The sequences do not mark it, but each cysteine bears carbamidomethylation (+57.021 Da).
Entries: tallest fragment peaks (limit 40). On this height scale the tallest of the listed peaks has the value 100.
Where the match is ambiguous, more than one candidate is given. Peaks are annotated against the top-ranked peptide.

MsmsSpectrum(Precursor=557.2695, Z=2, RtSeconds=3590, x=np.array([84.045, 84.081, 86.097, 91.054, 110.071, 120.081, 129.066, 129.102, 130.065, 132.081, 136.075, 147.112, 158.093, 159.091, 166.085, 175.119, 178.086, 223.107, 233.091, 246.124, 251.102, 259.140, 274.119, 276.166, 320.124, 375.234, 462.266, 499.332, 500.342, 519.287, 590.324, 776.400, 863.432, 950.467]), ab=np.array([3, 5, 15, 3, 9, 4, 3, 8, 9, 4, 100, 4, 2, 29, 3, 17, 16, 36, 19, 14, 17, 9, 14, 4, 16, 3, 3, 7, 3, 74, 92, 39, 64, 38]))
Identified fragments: y1 +R 175.119; y2 +T 276.166; y3 +V 375.234; y4 +S 462.266; y5 +G 519.287; y6 +A 590.324; y7 +W 776.400; y8 +S 863.432; y9 +S 950.467; b2 +YS 251.102; y1-17 158.093; y2-17 259.140; b2-18 233.091; b3-18 320.124; a2 223.107; internal-AG 129.066; internal-SW-28 246.124; internal-SW 274.119; Imm-Y 136.075; Imm-W 159.091
Proposed sequence: YSSWAGSVTR (prob. 99%)
Mods: none
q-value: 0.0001

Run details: The peptides result from digestion with trypsin. Source instrument: Q Exactive Plus.